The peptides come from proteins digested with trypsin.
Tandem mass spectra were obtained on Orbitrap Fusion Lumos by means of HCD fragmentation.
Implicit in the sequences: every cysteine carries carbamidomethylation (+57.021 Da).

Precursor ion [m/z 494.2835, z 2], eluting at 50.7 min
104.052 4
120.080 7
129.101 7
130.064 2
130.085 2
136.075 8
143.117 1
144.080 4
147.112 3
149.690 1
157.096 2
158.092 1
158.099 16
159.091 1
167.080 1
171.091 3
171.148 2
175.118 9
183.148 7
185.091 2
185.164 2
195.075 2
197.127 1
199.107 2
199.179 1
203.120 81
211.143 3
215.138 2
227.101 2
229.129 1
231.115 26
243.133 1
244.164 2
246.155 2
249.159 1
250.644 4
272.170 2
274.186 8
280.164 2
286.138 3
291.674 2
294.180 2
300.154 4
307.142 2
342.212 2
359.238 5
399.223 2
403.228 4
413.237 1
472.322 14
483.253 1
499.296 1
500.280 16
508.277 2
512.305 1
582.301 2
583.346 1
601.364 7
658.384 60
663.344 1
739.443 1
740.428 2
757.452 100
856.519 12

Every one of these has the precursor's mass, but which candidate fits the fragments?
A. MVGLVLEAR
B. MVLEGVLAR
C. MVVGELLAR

Candidate C, MVVGELLAR.

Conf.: 99%
Annotated peaks:
175.118 → y1
246.155 → y2
359.238 → y3
472.322 → y4
601.364 → y5
658.384 → y6
757.452 → y7
856.519 → y8
231.115 → b2
158.092 → y1-NH3
229.129 → y2-NH3
342.212 → y3-NH3
739.443 → y7-H2O
740.428 → y7-NH3
203.120 → a2
129.101 → internal VG-CO
157.096 → internal VG
215.138 → internal EL-CO
243.133 → internal EL
286.138 → internal VGE
300.154 → internal GEL
399.223 → internal VGEL
413.237 → internal GELL
104.052 → imm(M)